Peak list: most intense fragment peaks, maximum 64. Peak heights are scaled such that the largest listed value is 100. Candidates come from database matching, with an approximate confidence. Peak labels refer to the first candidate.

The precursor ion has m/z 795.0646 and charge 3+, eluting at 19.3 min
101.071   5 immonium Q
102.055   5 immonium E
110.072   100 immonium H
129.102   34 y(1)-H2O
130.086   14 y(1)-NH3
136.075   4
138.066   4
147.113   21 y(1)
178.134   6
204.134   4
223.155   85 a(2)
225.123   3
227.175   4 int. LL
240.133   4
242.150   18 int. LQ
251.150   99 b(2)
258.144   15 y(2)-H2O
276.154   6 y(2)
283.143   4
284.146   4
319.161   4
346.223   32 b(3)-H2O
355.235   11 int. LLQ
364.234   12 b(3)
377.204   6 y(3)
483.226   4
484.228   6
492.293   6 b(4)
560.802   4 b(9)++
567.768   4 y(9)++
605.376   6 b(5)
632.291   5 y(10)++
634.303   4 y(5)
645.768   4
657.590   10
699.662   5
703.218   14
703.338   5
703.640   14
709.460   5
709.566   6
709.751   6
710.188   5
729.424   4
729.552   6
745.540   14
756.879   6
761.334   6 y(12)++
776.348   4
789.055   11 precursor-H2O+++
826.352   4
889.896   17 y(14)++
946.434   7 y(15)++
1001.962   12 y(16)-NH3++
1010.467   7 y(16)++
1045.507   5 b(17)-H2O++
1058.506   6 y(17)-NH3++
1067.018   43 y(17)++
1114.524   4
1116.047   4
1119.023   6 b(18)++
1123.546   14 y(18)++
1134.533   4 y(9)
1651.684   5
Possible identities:
1) HLLQLKEEEEETNRQETEK (very high)
Modifications: none | Calculated monoisotopic mass: 2382.1663 Da | Precursor mass error: +2.4 ppm | Intensity explained: 78% | Backbone bonds with an ion: 12 of 18 | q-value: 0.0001 | Order not shown by the fragments: K6-E7, E11-R14, Q15-E16

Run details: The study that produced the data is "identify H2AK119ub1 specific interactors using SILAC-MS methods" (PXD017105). Species: Homo sapiens. Experimental condition: strain: HEK293T; material: nuclear extract pull-down; extract: mononucleosome pull-down, in-gel digest; bait: H2AK119ub1 mononucleosome and unmodified H2A mononucleosome mixed. Digestion of the proteins employed trypsin. The instrument in this experiment was Q Exactive; ions were fragmented by HCD.